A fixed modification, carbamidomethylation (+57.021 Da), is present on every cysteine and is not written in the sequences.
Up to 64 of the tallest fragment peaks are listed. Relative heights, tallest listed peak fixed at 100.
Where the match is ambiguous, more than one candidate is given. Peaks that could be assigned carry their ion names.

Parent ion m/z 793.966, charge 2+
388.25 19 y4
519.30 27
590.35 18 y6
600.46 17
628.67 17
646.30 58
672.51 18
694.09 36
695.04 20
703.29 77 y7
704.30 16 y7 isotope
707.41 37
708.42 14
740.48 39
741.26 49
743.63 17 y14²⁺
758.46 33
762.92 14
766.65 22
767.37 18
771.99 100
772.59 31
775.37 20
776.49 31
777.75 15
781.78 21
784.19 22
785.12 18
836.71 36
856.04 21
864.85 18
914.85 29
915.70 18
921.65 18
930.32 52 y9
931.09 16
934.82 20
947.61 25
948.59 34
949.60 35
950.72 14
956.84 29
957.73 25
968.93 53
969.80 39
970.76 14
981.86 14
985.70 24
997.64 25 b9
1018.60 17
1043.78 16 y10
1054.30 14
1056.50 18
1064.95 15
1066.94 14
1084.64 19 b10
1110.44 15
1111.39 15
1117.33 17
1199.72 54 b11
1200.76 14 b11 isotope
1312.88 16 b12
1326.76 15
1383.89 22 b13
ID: TPFVVIRALSDIAGK (almost certain, 99%)
Chemical formula: C73H123N19O20
Bonds covered: 9 of 14
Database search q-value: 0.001
Species: Bacillus subtilis
Neutral mass: 1585.917 Da
Stretches of unproven order: P2-V5, R7-A8, G14-K15

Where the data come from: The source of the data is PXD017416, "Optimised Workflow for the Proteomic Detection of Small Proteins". The sample is from Bacillus subtilis subsp. subtilis str. 168. Sample details: strain: 168 trp+; material: cells (intracellular proteins); extract: Lys-C digest; method: LTQ Orbitrap Elite, CID. The peptide ions were fragmented by CID. MS2 resolution: low (0.5 m/z tolerance).